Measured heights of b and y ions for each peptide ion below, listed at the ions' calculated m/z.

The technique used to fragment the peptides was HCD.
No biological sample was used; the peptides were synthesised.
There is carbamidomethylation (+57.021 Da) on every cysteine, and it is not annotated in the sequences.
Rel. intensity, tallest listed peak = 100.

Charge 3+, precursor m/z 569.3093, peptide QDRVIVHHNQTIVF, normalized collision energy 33
166.086 100 y1
265.155 26 y2
400.194 5 b3
493.270 11 b8++
499.262 4 b4
550.291 21 b9++
614.321 50 b10++
664.845 61 b11++
711.415 11 b6
721.387 45 b12++
721.388 45 y6
770.921 17 b13++
848.474 16 b7
985.533 8 b8

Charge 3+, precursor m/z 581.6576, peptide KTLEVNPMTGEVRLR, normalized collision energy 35
175.119 76 y1
230.150 9 b2
272.190 9 y4++
288.203 5 y2
343.234 3 b3
415.746 3 y7++
472.277 10 b4
481.266 2 y8++
529.792 47 y9++
543.373 8 y4
586.814 36 y10++
636.348 47 y11++
650.334 3 b12++
685.388 6 b6
700.869 47 y12++
729.437 4 y6
757.411 95 y13++
807.935 100 y14++
830.484 8 y7
961.525 5 y8
1058.578 10 y9
1172.620 2 y10

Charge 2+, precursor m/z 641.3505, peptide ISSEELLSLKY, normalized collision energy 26
182.081 20 y1
201.123 50 b2
288.155 1 b3
310.176 34 y2
417.198 5 b4
423.260 9 y3
510.292 41 y4
541.292 5 y9++
546.241 14 b5
550.814 9 b10++
584.808 1 y10++
623.376 29 y5
659.325 25 b6
736.460 17 y6
772.409 14 b7
859.441 7 b8
865.503 25 y7
972.525 9 b9
994.546 17 y8
1081.578 100 y9
1100.620 4 b10
1168.610 79 y10